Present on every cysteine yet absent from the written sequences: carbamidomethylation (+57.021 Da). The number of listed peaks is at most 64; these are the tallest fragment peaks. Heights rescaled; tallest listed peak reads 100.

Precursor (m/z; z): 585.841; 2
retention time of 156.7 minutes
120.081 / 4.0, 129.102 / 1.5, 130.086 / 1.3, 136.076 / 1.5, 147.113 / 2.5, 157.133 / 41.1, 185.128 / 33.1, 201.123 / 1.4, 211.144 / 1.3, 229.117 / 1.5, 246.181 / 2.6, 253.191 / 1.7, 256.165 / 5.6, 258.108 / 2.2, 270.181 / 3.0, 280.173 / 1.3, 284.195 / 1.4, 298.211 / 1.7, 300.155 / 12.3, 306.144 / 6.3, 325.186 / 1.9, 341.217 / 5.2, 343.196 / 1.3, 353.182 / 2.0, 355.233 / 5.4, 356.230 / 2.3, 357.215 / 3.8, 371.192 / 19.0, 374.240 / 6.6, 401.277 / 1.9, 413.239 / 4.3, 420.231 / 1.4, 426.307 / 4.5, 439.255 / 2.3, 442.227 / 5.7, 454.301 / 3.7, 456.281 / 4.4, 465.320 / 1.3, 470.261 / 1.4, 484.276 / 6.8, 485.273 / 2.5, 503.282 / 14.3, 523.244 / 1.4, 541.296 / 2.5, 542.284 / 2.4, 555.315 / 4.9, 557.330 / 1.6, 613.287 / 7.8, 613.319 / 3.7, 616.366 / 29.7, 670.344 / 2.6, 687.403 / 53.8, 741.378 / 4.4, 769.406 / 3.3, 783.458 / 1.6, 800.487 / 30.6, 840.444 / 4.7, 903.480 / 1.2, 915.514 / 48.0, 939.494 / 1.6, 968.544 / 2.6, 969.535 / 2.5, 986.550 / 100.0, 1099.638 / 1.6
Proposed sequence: ALADLALEQVK
Certainty: secure
Could also be: n/a
Modifications: none
Formula: C52H91N13O17
Theoretical neutral mass: 1169.6656 Da
Cleavages seen: 10 of 10
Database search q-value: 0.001
Source protein: UDP-N-acetylglucosamine--N-acetylmuramyl-(pentapeptide) pyrophosphoryl-undecaprenol N-acetylglucosamine transferase (murG, A0A2I1I023)
Location: 359-369
Measured neutral mass: 1169.667 Da
Interpreted peaks:
147.113: y1+
246.181: y2+
374.240: y3+
503.282: y4+
616.366: y5+
687.403: y6+
800.487: y7+
915.514: y8+
986.550: y9+
1099.638: y10+
185.128: b2+
256.165: b3+
371.192: b4+
484.276: b5+
555.315: b6+
129.102: y1-H2O+
130.086: y1-NH3+
356.230: y3-H2O+
357.215: y3-NH3+
485.273: y4-H2O+
783.458: y7-NH3+
968.544: y9-H2O+
353.182: b4-H2O+
157.133: a2+
343.196: a4+
456.281: a5+
201.123: internal-DL-CO
229.117: internal-DL
258.108: internal-EQ
298.211: internal-LAL
300.155: internal-LAD
413.239: internal-LADL
442.227: internal-ALEQ
470.261: internal-LEQV

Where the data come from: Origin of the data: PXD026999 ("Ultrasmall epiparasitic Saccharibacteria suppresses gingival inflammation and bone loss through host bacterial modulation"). Organism(s): Schaalia odontolytica. Recorded for this sample: material: cell wall; medium: brain heart infusion (BHI) broth; time: 24 h growth; extract: mutanolysin-released cell wall proteins. The proteins had been digested by trypsin. Spectra from Orbitrap Fusion.